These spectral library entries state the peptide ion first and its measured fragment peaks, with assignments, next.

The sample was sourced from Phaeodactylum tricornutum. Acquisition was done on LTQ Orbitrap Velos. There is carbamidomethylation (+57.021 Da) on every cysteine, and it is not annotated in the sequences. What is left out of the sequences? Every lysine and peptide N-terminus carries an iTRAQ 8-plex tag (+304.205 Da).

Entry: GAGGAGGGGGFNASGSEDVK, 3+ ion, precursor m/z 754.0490
139.087 13
157.098 9
158.081 23
186.087 13 NA internal
201.183 14
203.130 11
205.190 10
219.194 15
223.200 18
262.119 17 FN internal
305.205 10
366.699 15
395.208 28
423.719 24
433.265 15 b2
451.313 74 y1
452.231 22
490.289 11 b3
525.765 10
547.308 14 b4
550.382 44 y2
609.801 12
618.307 92
665.409 39 y3
675.368 27 b6
732.389 25 b7
789.412 27 b8
794.454 23 y4
846.434 38 b9
881.486 21 y5
903.456 100 b10
938.506 69 y6
1022.533 16 a11
1025.536 56 y7
1050.522 48 b11
1096.579 14 y8
1164.569 19 b12
1210.615 9 y9
1235.603 13 b13
1817.721 9
Reliability: 0.99